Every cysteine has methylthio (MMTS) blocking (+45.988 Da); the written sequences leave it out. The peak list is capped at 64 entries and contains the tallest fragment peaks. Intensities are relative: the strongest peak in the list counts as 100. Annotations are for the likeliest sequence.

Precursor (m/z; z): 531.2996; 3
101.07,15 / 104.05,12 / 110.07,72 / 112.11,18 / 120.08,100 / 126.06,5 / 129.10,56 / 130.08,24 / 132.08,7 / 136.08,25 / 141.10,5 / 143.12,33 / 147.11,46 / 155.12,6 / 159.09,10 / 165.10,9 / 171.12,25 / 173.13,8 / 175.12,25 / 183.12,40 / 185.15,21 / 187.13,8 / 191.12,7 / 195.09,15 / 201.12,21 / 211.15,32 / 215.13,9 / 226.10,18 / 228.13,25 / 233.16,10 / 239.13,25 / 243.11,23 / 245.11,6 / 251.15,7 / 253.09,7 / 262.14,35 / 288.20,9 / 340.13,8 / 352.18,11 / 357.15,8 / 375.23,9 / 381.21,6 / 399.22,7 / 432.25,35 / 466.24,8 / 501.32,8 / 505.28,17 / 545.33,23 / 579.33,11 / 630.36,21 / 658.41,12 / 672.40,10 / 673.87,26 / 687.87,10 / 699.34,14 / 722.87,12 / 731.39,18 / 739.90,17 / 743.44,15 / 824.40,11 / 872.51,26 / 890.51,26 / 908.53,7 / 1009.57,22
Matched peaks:
101.07 → Imm-Q
110.07 → Imm-H
129.10 → y1-18
147.11 → y1
228.13 → b2
245.11 → y2-17
262.14 → y2
352.18 → b6-17^2
357.15 → int. NQN
375.23 → y3
399.22 → int. LGLD
432.25 → y4
505.28 → y9^2
545.33 → y5
658.41 → y6
673.87 → y12-18^2
731.39 → y13-17^2
739.90 → y13^2
872.51 → y8
1009.57 → y9
Interpretation: LNQNLHDVLLGLDK
Est. probability: 99%
Chemical formula: C70H118N20O22 | Mass error: +2.5 ppm | Share of listed intensity explained: 40% | Bond coverage: 10 of 13 | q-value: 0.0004 | Order not fixed by the main ion series: Q3-L5, D7-V8

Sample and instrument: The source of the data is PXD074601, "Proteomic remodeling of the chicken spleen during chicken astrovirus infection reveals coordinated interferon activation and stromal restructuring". The specimen is from Gallus gallus. Sample details: strain: specific-pathogen-free White Leghorn; material: spleen; time: 4 days post-infection. Cleavage enzyme: trypsin. The instrument used was Q Exactive.